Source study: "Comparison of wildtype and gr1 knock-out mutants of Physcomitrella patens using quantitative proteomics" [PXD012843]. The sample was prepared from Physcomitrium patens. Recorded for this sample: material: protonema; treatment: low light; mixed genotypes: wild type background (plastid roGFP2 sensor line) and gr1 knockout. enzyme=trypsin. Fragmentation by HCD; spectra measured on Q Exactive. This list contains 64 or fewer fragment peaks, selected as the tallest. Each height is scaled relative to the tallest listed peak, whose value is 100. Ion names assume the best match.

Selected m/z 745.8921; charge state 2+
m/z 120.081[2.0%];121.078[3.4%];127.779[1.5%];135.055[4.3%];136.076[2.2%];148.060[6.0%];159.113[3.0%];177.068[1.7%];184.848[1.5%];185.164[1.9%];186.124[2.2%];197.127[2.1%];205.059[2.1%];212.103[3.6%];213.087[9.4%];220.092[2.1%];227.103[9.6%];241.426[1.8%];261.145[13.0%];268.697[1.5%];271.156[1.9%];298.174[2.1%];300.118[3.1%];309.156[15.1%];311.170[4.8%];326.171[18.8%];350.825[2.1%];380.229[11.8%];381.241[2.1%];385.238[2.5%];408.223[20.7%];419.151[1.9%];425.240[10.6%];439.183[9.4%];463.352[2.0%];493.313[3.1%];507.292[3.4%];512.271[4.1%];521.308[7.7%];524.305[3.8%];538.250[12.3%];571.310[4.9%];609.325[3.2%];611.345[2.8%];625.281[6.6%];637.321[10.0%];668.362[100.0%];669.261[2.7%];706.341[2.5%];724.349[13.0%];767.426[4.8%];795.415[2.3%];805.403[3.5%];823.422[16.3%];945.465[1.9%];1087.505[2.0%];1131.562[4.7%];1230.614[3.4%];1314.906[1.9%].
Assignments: 148.060: y1 +E, 261.145: y2 +L, 571.310: y5 +PNV, 668.362: y6 +P, 767.426: y7 +V, 625.281: b6, 724.349: b7 +V, 823.422: b8 +V, 1131.562: b11 +PPN, 1230.614: b12 +V, 706.341: b7-H2O, 805.403: b8-H2O, 159.113: a2, 197.127: internal-VP, 212.103: internal-PN, 213.087: internal-PD, 227.103: internal-PE, 300.118: internal-SPD, 309.156: internal-PPN, 311.170: internal-PNV, 326.171: internal-PEV, 408.223: internal-VPPN, 425.240: internal-PEVV, 439.183: internal-PDPE, 521.308: internal-PPNVL, 538.250: internal-PDPEV, 637.321: internal-PDPEVV
Match: VSPDPEVVPPNVLE
Confidence in the match: 99%
Lower-ranked matches: none
Modified residues: none | Molecular formula: C67H107N15O23 | Calculated monoisotopic mass: 1489.7664 Da | Backbone bonds with an ion: 7 of 13 | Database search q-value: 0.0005 | Taxon: Physcomitrium patens